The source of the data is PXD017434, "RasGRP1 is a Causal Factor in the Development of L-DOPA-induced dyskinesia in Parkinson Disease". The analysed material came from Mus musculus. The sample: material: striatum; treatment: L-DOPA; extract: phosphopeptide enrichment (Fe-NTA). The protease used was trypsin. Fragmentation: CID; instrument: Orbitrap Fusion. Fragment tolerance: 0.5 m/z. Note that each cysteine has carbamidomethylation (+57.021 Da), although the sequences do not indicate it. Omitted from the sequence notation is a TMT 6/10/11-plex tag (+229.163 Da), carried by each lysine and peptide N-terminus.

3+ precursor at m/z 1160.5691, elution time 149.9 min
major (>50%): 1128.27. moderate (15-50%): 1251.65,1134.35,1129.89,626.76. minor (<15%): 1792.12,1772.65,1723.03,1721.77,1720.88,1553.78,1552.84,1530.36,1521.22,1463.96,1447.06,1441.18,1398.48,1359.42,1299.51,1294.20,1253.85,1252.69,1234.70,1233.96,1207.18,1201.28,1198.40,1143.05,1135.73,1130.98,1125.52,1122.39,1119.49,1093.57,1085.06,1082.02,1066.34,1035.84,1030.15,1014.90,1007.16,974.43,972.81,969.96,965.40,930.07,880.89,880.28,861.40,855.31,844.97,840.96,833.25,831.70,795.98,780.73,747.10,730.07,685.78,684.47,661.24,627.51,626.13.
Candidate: LGAEEERPGT(ph)PELAPAPMQAAAVAEPMPSPR
Certainty: 0.90
Mods: phosphorylation on T10
Molecular formula: C144[13C]4H241N39[15N]O50PS2
Share of listed intensity explained: 50%
Backbone bonds with an ion: 6 of 30
Taxon: Mus musculus
Precursor neutral mass: 3478.685 Da
Order not fixed by the main ion series: L1-T10, P11-L13, P15-A16, P17-A20, A21-E25, P26-R31
Fragment ions:
b10-H3PO4^2+: 626.76
y6: 684.47
b13-H3PO4^2+: 795.98
b14-H3PO4^2+: 831.70
y21^2+: 1066.34
y11: 1125.52
precursor-H3PO4^3+: 1128.27
b10-H3PO4: 1251.65
b10-H3PO4 iso1: 1252.69
b26-H3PO4^2+: 1398.48
b27-H3PO4^2+: 1463.96
y15: 1552.84
y15 iso1: 1553.78
y17: 1720.88
y17 iso1: 1721.77
y18: 1792.12